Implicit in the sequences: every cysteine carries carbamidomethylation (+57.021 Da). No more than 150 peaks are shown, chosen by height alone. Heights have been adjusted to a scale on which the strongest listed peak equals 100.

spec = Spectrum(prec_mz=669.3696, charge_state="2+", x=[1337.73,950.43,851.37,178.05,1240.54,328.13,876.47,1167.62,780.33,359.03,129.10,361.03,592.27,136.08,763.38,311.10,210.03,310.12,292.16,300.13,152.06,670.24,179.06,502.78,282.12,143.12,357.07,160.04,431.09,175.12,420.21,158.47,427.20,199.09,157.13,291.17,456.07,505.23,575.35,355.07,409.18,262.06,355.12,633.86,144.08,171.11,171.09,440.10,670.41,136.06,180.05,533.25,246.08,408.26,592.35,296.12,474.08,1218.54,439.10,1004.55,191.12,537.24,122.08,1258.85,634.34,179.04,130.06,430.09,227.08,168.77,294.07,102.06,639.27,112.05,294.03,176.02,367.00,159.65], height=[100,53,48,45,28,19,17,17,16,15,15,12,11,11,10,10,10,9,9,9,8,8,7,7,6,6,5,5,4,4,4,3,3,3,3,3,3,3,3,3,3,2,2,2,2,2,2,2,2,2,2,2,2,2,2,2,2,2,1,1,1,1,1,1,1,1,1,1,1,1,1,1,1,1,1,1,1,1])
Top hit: GIYKLETIEGSK
Match probability: 90%
Mods: none; Elemental formula: C60H100N14O20; Monoisotopic mass: 1336.7238 Da; Precursor mass error: +0.6 ppm; Matched intensity: 32%; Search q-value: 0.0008; Protein: Pyruvate dehydrogenase E1 component (aceE, P0AFG9); Taxon: Escherichia coli
Fragment matches: imm E = 102.06 | y1-H2O+ = 129.10 | imm Y = 136.08 | a2+ = 143.12 | b2+ = 171.11 | y3+ = 291.17 | y4+ = 420.21 | y9++ = 502.78 | b5+ = 575.35 | y6+ = 634.34 | y7+ = 763.38 | y8+ = 876.47 | y9+ = 1004.55 | y10+ = 1167.62 | p+ = 1337.73

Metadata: The origin of the sample is Escherichia coli. Sample details: strain: chi1488 (minicell-producing); material: minicells (cell poles); extract: anti-GFP pull-down of MS2-GFP-bound RNA, on-bead tryptic digest. The proteins were cleaved with trypsin. Instrument: Q Exactive Plus. Processing: isotope clusters collapsed and converted to charge 1; other peaks left as measured.